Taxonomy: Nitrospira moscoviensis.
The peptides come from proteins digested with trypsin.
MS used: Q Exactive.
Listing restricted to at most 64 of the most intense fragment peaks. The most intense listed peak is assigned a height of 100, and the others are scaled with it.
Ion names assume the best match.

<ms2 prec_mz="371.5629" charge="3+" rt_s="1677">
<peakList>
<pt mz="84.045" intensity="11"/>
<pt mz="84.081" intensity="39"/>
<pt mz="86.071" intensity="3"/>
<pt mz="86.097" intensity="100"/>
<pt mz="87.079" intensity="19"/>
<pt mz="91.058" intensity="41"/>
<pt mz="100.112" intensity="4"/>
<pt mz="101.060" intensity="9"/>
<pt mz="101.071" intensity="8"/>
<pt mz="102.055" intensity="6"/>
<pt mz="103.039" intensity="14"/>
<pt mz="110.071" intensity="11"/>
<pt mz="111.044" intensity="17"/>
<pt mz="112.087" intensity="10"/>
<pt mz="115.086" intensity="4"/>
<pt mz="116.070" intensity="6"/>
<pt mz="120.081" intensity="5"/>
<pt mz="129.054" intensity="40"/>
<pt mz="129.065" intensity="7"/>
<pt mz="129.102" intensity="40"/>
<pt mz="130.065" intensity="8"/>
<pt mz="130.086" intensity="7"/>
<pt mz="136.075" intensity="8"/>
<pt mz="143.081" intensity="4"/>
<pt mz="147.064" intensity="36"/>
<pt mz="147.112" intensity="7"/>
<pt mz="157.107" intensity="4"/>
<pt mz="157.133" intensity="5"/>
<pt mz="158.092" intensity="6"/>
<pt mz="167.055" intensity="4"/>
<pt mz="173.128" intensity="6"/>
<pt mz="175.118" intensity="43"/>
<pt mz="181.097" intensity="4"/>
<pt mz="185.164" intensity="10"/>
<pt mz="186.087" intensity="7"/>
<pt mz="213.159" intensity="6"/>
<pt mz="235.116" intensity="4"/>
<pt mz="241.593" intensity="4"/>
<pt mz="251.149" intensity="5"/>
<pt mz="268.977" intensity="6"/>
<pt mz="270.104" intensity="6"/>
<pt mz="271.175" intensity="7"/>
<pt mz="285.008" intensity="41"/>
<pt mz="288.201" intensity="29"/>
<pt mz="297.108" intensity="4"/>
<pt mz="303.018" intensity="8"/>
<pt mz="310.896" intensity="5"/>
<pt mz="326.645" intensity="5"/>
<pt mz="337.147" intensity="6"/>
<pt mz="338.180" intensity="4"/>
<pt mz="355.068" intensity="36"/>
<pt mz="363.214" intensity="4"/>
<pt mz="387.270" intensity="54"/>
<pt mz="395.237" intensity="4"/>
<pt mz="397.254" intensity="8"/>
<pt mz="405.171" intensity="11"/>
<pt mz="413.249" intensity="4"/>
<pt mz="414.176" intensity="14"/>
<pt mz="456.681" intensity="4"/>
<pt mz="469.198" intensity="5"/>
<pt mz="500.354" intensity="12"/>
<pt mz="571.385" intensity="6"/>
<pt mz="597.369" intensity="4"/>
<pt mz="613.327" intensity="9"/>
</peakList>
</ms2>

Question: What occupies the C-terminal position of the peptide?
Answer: R (arginine).

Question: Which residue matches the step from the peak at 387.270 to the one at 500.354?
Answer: The gap comes to 113.084. The residue that fits is leucine or isoleucine (L/I), residue mass 113.084.

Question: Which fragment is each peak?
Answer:
| m/z | ion |
|---|---|
| 175.118 | y1 |
| 288.201 | y2 |
| 387.270 | y3 |
| 500.354 | y4 |
| 571.385 | y5 |
| 186.087 | b2 |
| 413.249 | b4 |
| 613.327 | b6 |
| 157.107 | y1-H2O |
| 271.175 | y2-NH3 |
| 395.237 | b4-H2O |
| 158.092 | a2 |
| 84.045 | imm. E-H2O |
| 84.081 | imm. K-NH3 |
| 86.097 | imm. L/I |
| 101.071 | imm. Q |
| 102.055 | imm. E |
| 112.087 | imm. R-NH3 |

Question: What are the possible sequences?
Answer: GQKVEAIVLR - 99%

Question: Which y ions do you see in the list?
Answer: y1, y2, y3, y4 and y5.

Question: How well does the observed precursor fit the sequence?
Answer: The theoretical value, m/z 371.5644, yields a relative error of -4.0 ppm.